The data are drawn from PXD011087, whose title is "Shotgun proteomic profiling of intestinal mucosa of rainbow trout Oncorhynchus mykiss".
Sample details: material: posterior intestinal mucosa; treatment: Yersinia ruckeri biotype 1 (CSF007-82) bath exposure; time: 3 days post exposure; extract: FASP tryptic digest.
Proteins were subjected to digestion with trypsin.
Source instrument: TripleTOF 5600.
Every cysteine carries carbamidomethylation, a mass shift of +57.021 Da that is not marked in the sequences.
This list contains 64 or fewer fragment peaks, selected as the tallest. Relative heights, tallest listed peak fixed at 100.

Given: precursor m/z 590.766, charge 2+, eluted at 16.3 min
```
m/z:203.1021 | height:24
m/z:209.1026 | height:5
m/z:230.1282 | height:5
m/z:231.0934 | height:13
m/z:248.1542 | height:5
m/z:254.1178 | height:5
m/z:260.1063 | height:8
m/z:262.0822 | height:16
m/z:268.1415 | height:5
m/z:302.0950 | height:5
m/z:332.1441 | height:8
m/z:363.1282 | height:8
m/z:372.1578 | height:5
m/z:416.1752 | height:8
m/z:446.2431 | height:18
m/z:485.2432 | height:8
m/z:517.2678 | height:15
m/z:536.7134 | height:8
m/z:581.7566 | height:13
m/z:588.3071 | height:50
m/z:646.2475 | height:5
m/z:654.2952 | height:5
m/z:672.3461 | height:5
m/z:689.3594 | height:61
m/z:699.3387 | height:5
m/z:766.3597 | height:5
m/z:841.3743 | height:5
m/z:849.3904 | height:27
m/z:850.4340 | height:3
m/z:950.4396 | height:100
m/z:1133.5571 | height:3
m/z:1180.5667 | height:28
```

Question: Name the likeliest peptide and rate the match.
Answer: TETCTAAAAER (0.99)

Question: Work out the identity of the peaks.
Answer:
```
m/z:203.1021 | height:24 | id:a2
m/z:209.1026 | height:5 | id:unassigned
m/z:230.1282 | height:5 | id:unassigned
m/z:231.0934 | height:13 | id:b2
m/z:248.1542 | height:5 | id:unassigned
m/z:254.1178 | height:5 | id:unassigned
m/z:260.1063 | height:8 | id:unassigned
m/z:262.0822 | height:16 | id:unassigned
m/z:268.1415 | height:5 | id:unassigned
m/z:302.0950 | height:5 | id:unassigned
m/z:332.1441 | height:8 | id:b3
m/z:363.1282 | height:8 | id:unassigned
m/z:372.1578 | height:5 | id:unassigned
m/z:416.1752 | height:8 | id:unassigned
m/z:446.2431 | height:18 | id:y4
m/z:485.2432 | height:8 | id:unassigned
m/z:517.2678 | height:15 | id:y5
m/z:536.7134 | height:8 | id:unassigned
m/z:581.7566 | height:13 | id:precursor-H2O^2
m/z:588.3071 | height:50 | id:y6
m/z:646.2475 | height:5 | id:b6-H2O
m/z:654.2952 | height:5 | id:unassigned
m/z:672.3461 | height:5 | id:unassigned
m/z:689.3594 | height:61 | id:y7
m/z:699.3387 | height:5 | id:unassigned
m/z:766.3597 | height:5 | id:unassigned
m/z:841.3743 | height:5 | id:unassigned
m/z:849.3904 | height:27 | id:y8
m/z:850.4340 | height:3 | id:unassigned
m/z:950.4396 | height:100 | id:y9
m/z:1133.5571 | height:3 | id:unassigned
m/z:1180.5667 | height:28 | id:unassigned
```

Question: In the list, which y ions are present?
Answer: y4, y5, y6, y7, y8 and y9.

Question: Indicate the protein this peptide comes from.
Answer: Tetraspanin (LOC110485650, A0A8C7PNH2), residues 186 to 196.

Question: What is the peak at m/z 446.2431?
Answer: At m/z 446.2431 the ion is y4, which denotes the last 4 residues (AAER), charge 1+.